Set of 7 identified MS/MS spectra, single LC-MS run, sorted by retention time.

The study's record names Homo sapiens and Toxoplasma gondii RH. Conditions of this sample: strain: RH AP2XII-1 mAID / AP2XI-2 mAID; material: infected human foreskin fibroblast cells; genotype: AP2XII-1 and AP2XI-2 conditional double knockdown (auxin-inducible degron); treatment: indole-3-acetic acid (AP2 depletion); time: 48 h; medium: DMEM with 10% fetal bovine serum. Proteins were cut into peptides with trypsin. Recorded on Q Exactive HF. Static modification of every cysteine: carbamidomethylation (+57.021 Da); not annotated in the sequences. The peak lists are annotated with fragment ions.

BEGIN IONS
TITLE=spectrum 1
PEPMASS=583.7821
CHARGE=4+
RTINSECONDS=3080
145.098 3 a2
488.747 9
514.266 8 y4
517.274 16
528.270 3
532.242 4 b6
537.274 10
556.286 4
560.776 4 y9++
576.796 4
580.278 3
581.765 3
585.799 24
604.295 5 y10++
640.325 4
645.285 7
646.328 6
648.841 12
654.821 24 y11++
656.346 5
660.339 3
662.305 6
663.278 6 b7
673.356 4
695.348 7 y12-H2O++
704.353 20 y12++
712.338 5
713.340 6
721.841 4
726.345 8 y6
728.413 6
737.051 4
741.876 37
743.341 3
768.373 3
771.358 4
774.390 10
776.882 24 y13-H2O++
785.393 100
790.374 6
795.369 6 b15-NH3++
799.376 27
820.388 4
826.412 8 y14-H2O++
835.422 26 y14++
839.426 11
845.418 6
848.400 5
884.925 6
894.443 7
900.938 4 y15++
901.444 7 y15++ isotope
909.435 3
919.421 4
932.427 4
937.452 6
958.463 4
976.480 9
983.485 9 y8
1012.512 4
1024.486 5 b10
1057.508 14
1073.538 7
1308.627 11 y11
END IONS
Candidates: {"TAASSNMVYVTSHTRPDHETK": 0.90}
Modifications: none
Precursor error: +3.4 ppm
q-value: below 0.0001
Protein: EGF family domain-containing protein (BN1205_013540, A0A125YRE7)
Taxon: Toxoplasma gondii

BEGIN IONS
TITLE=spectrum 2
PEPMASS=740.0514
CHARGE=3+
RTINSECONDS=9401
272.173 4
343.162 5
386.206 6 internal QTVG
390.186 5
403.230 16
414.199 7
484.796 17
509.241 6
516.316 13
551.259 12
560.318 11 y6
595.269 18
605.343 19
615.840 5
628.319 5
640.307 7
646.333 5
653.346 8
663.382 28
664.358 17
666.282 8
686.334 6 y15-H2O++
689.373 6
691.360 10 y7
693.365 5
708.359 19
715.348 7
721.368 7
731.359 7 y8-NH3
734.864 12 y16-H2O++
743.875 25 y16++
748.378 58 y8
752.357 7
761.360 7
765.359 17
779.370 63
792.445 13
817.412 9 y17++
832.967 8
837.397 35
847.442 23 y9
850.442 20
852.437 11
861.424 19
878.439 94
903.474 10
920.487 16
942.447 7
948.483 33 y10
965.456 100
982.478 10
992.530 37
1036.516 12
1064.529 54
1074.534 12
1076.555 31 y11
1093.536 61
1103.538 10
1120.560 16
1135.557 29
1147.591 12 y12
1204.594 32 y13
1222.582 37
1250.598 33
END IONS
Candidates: {"AETVALFPGQGAQTVGMGVASAR": 0.90}
Modifications: none
Precursor error: +5.0 ppm
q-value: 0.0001
Protein: Acyl transferase domain-containing protein (BN1205_066950, V4ZJM0)
Taxon: Toxoplasma gondii

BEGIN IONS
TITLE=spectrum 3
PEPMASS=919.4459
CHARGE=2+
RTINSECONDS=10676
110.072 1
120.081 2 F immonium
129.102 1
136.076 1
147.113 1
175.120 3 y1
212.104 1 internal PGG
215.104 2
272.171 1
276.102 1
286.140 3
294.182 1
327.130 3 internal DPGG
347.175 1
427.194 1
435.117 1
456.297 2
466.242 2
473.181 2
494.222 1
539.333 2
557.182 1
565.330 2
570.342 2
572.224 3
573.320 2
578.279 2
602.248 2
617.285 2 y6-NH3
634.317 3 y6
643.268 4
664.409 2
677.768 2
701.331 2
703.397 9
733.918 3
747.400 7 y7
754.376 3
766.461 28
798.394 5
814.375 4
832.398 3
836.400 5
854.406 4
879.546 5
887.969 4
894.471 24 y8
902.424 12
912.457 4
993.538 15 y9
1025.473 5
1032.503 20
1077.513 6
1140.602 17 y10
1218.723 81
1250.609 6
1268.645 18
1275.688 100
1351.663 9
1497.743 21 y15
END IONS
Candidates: {"GADPGGDGAFVFLSTEAAR": 0.90}
Modifications: none
Precursor error: +7.1 ppm
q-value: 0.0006

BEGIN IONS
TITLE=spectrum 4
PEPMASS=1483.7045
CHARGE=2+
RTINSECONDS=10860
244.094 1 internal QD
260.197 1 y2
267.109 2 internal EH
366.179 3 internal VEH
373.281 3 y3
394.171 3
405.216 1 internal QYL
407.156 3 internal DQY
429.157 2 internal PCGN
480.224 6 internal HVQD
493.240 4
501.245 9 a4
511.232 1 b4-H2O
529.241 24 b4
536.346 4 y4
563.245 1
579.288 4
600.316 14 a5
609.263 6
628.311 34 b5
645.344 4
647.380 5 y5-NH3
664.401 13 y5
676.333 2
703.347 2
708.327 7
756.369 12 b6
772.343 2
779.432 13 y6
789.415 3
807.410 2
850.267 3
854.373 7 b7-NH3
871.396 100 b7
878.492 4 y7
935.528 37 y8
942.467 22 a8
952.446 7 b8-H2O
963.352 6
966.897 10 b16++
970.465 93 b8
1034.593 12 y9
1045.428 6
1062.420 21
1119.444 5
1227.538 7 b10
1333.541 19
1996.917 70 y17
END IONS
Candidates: {"YVEHVQDVPCGNTCCLVGVDQYLLK": 0.99}
Modifications: only the fixed ones
Precursor error: +5.8 ppm
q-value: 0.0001
Protein: Elongation factor 2, putative (BN1205_043820, B6KID3)
Taxon: Toxoplasma gondii

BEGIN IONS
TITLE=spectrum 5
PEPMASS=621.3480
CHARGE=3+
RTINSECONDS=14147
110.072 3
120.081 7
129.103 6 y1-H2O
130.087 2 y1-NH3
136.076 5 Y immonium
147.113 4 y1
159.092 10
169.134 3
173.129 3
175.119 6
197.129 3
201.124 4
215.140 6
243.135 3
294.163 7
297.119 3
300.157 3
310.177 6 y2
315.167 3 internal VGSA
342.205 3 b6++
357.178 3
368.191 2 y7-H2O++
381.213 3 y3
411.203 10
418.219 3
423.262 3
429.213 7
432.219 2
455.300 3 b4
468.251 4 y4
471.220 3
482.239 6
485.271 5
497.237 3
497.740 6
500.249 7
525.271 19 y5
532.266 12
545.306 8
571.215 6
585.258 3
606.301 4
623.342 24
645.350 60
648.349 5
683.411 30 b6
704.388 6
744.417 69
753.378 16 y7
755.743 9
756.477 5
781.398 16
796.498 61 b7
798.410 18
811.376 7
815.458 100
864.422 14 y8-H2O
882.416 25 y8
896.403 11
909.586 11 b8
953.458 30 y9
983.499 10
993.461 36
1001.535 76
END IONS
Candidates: {"KQVVLDLLAEEVGSAYK": 0.99}
Modifications: none
Precursor error: +1.3 ppm
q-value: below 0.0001
Protein: THUMP domain-containing protein (BN1205_021690, A0A0F7V4I0)
Taxon: Toxoplasma gondii
Likely co-fragmented peptide: ELWAVLNGWR (2+), giving y1 175.119, b2 243.135, y3 418.219, b3 429.213, b4 500.249, y4 532.266, y5 645.350, y6 744.417, y7 815.458, y8 1001.535

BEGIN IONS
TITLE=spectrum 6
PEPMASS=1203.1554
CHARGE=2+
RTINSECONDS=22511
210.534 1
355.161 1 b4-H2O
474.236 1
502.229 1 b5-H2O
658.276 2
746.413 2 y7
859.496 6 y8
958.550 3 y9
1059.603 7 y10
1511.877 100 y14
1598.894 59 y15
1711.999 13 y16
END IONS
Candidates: {"TPSSFSSLSPELLTVLATLAQSR": 0.90}
Modifications: none
Precursor error: +4.7 ppm
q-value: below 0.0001

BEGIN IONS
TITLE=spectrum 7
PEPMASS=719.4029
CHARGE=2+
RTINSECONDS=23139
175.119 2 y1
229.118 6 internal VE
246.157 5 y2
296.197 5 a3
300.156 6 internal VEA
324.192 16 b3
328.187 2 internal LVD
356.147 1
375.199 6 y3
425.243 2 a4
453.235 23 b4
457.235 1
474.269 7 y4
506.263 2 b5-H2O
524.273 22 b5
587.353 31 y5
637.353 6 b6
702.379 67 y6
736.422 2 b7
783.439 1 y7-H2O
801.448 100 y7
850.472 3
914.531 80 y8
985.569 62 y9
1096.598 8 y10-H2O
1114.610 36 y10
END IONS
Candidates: {"(pyro)-QLVEALVDLVEAR": 0.99}
Modifications: cyclisation to pyroglutamate on the N-terminus
Precursor error: +2.6 ppm
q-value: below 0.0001
Protein: Pyrophosphate--fructose 6-phosphate 1-phosphotransferase (BN1205_067980, B9Q857)
Taxon: Toxoplasma gondii